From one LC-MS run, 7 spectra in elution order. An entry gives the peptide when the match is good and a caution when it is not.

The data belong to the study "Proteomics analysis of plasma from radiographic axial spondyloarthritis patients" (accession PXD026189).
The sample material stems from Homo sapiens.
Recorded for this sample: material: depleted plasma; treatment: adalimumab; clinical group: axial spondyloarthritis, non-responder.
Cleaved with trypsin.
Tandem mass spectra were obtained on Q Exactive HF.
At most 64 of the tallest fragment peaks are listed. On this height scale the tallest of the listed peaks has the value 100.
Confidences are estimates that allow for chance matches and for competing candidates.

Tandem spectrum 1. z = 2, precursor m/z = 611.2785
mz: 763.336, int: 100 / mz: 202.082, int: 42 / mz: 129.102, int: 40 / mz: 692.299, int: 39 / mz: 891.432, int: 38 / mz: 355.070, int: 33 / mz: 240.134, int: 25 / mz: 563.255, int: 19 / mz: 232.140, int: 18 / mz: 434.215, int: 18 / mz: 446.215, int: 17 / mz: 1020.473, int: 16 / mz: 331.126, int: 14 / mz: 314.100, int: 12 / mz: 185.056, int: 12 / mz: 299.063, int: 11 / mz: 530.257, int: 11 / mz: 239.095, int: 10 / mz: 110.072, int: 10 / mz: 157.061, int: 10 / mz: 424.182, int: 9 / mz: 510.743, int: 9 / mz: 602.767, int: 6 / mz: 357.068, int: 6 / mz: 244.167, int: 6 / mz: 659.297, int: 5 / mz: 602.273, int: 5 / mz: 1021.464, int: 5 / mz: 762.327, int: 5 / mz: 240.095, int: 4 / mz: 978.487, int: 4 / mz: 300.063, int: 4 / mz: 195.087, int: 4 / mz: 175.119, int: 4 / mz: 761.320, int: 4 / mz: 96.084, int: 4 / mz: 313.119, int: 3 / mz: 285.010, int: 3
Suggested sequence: SNEKAEEW[Oxidation]GR
Chance of being right: 0.90
Theoretical neutral mass: 1220.5422 Da
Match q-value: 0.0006
From protein: Serum amyloid A-4 protein (SAA4, P35542)
Residues: 104-113
Fragment assignments:
m/z 175.119: y1
m/z 185.056: b2-NH3
m/z 202.082: b2
m/z 232.140: y2
m/z 313.119: b3-H2O
m/z 314.100: b3-NH3
m/z 331.126: b3
m/z 434.215: y3
m/z 446.215: y7^2+
m/z 510.743: y8^2+
m/z 530.257: b5
m/z 563.255: y4
m/z 602.273: prec-H2O^2+
m/z 602.767: prec-NH3^2+
m/z 659.297: b6
m/z 692.299: y5
m/z 763.336: y6
m/z 891.432: y7
m/z 1020.473: y8

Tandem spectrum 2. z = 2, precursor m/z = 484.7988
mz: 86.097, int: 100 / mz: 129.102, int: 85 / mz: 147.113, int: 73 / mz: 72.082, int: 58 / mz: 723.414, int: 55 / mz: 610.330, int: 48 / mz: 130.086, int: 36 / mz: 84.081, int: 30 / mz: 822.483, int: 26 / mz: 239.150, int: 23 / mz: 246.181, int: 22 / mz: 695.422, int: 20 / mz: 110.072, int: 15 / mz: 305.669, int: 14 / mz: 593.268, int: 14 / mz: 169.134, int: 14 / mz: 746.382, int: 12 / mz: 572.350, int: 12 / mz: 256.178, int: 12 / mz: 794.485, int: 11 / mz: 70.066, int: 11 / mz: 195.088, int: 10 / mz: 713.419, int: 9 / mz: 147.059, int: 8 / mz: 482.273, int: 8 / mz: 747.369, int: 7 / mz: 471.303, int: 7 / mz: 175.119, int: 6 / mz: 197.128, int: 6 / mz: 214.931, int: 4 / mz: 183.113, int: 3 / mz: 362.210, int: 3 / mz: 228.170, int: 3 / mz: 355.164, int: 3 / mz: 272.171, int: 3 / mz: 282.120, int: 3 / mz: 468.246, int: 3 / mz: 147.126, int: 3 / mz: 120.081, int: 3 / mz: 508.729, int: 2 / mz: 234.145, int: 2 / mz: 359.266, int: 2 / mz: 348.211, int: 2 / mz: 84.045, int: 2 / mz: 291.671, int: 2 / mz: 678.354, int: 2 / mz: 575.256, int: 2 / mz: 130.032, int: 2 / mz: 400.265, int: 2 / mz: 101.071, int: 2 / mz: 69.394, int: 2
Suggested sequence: VRPQ[Deamidated]QLVK
Chance of being right: 0.90
Lower-ranked matches: VRPQQ[Deamidated]LVK, 0.05
Theoretical neutral mass: 967.5815 Da
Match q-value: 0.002
Fragment assignments (top candidate):
m/z 70.066: immonium P
m/z 72.082: immonium V
m/z 84.045: immonium Q-NH3
m/z 84.081: immonium K-NH3
m/z 86.097: immonium L/I
m/z 101.071: immonium Q
m/z 129.102: y1-H2O
m/z 130.086: y1-NH3
m/z 147.113: y1
m/z 228.170: y2-H2O
m/z 239.150: b2-NH3
m/z 246.181: y2
m/z 256.178: b2
m/z 305.669: b5^2+
m/z 359.266: y3
m/z 362.210: b6^2+
m/z 468.246: internal-PQ[Deamidated]QL
m/z 482.273: b4
m/z 610.330: b5
m/z 695.422: a6
m/z 713.419: y6
m/z 723.414: b6
m/z 794.485: a7
m/z 822.483: b7

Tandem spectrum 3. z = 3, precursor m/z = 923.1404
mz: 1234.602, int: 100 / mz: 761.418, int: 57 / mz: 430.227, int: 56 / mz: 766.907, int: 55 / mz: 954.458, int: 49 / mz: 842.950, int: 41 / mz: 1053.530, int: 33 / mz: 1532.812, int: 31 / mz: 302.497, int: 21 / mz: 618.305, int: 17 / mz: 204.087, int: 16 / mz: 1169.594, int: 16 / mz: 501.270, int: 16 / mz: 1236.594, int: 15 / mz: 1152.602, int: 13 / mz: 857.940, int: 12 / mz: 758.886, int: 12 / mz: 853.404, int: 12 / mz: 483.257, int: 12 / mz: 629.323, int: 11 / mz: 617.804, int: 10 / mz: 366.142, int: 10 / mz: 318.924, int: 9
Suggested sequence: YSKN[Deamidated]ILDRQDPPSVVVTSHQAPGEK selected as M+1
Chance of being right: 0.75
Lower-ranked matches: YSKNILDRQ[Deamidated]DPPSVVVTSHQAPGEK selected as M+1, 0.15
From protein: Zinc-alpha-2-glycoprotein (AZGP1, P25311)
Residues: 196-220
Fragment assignments (top candidate):
m/z 430.227: y4
m/z 483.257: y5-H2O
m/z 501.270: y5
m/z 617.804: b10^2+
m/z 618.305: b10^2+ isotope
m/z 629.323: y6
m/z 766.907: y15^2+
m/z 853.404: y8
m/z 954.458: y9
m/z 1053.530: y10
m/z 1152.602: y11
m/z 1234.602: b10
m/z 1532.812: y15

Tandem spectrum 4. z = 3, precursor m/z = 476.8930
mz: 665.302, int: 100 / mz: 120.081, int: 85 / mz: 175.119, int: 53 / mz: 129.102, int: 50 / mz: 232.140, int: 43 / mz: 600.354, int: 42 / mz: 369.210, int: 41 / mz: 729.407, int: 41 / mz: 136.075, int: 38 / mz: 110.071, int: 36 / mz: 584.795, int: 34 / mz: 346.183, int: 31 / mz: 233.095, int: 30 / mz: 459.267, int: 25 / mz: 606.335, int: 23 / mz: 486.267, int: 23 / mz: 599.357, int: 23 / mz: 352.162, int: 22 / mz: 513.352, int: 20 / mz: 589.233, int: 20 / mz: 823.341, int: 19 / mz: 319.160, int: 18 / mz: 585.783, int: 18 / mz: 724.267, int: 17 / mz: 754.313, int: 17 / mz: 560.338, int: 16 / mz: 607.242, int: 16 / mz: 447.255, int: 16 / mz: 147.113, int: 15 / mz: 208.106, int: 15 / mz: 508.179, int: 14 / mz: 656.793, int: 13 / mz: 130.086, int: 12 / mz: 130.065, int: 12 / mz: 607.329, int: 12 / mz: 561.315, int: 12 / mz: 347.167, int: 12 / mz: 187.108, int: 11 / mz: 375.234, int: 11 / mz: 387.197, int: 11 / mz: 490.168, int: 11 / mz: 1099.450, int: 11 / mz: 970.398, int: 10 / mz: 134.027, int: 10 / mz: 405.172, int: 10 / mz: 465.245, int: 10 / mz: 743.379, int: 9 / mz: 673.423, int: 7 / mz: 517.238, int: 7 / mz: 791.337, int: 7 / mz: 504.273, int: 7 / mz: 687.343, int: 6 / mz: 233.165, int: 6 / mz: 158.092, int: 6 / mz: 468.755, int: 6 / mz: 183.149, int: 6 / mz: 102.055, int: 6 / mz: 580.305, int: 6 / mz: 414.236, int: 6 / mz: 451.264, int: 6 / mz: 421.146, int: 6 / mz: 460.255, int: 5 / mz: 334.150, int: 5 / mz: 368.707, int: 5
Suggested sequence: VC[Carbamidomethyl]N[Deamidated]RYEFLNGR
Chance of being right: 0.90
Theoretical neutral mass: 1427.6616 Da
From protein: Plasminogen (PLG, P00747)
Residues: 728-738
Fragment assignments:
m/z 102.055: immonium E
m/z 120.081: immonium F
m/z 136.075: immonium Y
m/z 158.092: y1-NH3
m/z 175.119: y1
m/z 232.140: y2
m/z 346.183: y3
m/z 459.267: y4
m/z 606.335: y5
m/z 656.793: y10-NH3^2+
m/z 665.302: y10^2+
m/z 823.341: b6

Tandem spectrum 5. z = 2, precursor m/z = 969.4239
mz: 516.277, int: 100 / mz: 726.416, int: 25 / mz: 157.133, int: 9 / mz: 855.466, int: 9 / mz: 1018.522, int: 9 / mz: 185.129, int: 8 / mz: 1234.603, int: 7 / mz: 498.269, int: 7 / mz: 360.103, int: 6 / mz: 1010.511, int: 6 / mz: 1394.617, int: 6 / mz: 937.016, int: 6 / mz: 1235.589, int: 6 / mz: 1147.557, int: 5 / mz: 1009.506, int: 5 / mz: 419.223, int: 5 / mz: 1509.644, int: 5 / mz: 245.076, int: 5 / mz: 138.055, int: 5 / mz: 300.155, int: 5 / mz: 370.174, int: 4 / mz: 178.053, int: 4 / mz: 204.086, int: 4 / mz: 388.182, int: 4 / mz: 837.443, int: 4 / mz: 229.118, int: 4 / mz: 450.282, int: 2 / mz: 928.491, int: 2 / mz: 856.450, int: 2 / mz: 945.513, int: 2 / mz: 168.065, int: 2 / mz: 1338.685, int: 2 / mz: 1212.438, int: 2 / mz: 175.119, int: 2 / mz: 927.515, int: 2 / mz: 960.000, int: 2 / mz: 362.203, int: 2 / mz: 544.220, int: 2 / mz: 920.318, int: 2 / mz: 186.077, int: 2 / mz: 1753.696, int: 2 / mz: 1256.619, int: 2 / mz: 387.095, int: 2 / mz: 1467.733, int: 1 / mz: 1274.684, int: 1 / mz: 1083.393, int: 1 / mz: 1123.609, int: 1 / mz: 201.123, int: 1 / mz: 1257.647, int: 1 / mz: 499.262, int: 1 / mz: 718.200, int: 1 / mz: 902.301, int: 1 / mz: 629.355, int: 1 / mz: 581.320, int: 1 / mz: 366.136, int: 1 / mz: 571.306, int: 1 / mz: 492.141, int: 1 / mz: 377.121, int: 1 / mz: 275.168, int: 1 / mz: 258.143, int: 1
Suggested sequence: AIDEDC[Carbamidomethyl]SQ[Deamidated]YEPIPGSQK
Chance of being right: 0.99
Theoretical neutral mass: 1936.8360 Da
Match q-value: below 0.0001
From protein: Complement component C8 alpha chain (C8A, P07357)
Residues: 135-151
Fragment assignments:
m/z 157.133: a2
m/z 185.129: b2
m/z 201.123: internal-ID-CO
m/z 229.118: internal-ID
m/z 245.076: internal-DE
m/z 258.143: y2-NH3
m/z 275.168: y2
m/z 300.155: b3
m/z 360.103: internal-DED
m/z 362.203: y3
m/z 370.174: internal-PGSQ
m/z 419.223: y4
m/z 492.141: internal-EDC[Carbamidomethyl]S
m/z 498.269: y5-H2O
m/z 516.277: y5
m/z 544.220: b5
m/z 629.355: y6
m/z 726.416: y7
m/z 837.443: y8-H2O
m/z 855.466: y8
m/z 920.318: b8
m/z 1018.522: y9
m/z 1083.393: b9
m/z 1147.557: y10
m/z 1212.438: b10
m/z 1234.603: y11
m/z 1394.617: y12
m/z 1509.644: y13
m/z 1753.696: y15

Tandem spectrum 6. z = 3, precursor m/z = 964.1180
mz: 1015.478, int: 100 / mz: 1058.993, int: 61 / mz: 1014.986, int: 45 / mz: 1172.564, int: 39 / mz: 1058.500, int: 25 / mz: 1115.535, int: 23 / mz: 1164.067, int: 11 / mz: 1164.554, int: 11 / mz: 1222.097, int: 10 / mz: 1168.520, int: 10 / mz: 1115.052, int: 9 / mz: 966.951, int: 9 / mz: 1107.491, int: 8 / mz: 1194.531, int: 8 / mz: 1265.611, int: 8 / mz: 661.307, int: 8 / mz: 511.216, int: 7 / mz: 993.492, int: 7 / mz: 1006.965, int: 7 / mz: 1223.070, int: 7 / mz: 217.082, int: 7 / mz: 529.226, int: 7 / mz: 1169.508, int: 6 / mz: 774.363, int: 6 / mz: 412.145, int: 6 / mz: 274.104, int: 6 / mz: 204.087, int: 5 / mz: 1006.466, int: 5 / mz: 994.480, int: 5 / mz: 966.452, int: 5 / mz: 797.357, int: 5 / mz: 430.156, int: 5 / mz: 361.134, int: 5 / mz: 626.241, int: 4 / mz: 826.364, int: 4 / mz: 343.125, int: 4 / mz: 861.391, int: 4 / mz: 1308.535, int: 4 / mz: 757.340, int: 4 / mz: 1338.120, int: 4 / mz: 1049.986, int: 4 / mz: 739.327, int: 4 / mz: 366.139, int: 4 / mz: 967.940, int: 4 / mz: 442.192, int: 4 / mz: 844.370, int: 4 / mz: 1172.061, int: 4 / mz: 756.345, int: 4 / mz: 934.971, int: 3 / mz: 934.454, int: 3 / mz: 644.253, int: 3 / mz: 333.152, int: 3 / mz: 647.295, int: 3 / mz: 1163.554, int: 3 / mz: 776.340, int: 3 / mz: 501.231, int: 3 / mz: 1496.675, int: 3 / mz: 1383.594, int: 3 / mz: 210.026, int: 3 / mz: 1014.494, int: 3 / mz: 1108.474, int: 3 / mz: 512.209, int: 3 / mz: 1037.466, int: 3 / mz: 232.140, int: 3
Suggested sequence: SEGSSVNLSPPLEQ[Deamidated]C[Carbamidomethyl]VPDRGQQYQ[Deamidated]GR
Chance of being right: 0.20
Lower-ranked matches: SEGSSVNLSPPLEQ[Deamidated]C[Carbamidomethyl]VPDRGQ[Deamidated]QYQGR, 0.20; SEGSSVNLSPPLEQ[Deamidated]C[Carbamidomethyl]VPDRGQQ[Deamidated]YQGR, 0.15; SEGSSVNLSPPLEQC[Carbamidomethyl]VPDRGQ[Deamidated]QYQ[Deamidated]GR, 0.10
Fragment assignments (top candidate):
m/z 217.082: b2
m/z 232.140: y2
m/z 274.104: b3
m/z 343.125: b4-H2O
m/z 361.134: b4
m/z 430.156: b5-H2O
m/z 529.226: b6-H2O
m/z 644.253: b7-NH3
m/z 756.345: b8-H2O
m/z 757.340: b8-NH3
m/z 774.363: b8
m/z 797.357: y13^2+
m/z 844.370: b9-NH3
m/z 861.391: b9
m/z 966.951: y16^2+
m/z 993.492: y8
m/z 1006.466: y17-H2O^2+
m/z 1006.965: y17-NH3^2+
m/z 1015.478: y17^2+
m/z 1049.986: y18-H2O^2+
m/z 1058.993: y18^2+
m/z 1115.535: y19^2+
m/z 1163.554: y20-H2O^2+
m/z 1172.564: y20^2+
m/z 1222.097: y21^2+
m/z 1265.611: y22^2+

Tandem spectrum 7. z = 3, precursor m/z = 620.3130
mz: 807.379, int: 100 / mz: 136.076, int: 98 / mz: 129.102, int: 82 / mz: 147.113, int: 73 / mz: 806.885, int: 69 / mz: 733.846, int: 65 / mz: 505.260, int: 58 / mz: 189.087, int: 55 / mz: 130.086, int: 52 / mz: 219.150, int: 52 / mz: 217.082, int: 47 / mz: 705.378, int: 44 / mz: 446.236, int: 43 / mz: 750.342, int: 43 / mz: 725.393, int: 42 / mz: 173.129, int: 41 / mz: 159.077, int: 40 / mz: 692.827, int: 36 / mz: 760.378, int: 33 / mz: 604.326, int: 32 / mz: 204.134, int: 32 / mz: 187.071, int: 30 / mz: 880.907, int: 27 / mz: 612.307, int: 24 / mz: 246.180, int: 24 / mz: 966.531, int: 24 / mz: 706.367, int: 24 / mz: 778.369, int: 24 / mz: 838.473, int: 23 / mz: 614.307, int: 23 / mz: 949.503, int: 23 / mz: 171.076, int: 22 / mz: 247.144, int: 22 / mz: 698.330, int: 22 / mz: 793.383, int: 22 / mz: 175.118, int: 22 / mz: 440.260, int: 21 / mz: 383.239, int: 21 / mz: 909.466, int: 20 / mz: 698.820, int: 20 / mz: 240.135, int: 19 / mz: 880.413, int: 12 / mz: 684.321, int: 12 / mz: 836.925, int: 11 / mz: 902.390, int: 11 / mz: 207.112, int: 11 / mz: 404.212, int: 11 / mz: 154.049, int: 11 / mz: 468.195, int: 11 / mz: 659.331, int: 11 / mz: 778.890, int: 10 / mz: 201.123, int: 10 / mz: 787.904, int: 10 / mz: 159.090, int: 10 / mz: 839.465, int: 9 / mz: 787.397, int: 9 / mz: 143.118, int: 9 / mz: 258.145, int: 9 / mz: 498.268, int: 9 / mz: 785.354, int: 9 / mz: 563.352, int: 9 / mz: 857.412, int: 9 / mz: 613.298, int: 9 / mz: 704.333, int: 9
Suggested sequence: DAVEKPQEFTIVAFVK plus a calcium ion in place of two protons (+37.947 Da), site not determined
Chance of being right: 0.90
From protein: Apolipoprotein B-100 (APOB, P04114)
Residues: 2044-2059
Fragment assignments:
m/z 129.102: y1-H2O
m/z 130.086: y1-NH3
m/z 147.113: y1
m/z 159.077: a2
m/z 187.071: b2
m/z 246.180: y2
m/z 258.145: a3
m/z 468.195: b8^2+
m/z 563.352: y5
m/z 614.307: prec-H2O^3+
m/z 698.330: b12^2+
m/z 733.846: b13^2+
m/z 778.890: y13-NH3^2+
m/z 787.397: y13^2+
m/z 787.904: y13^2+ isotope
m/z 807.379: b14^2+
m/z 836.925: y14^2+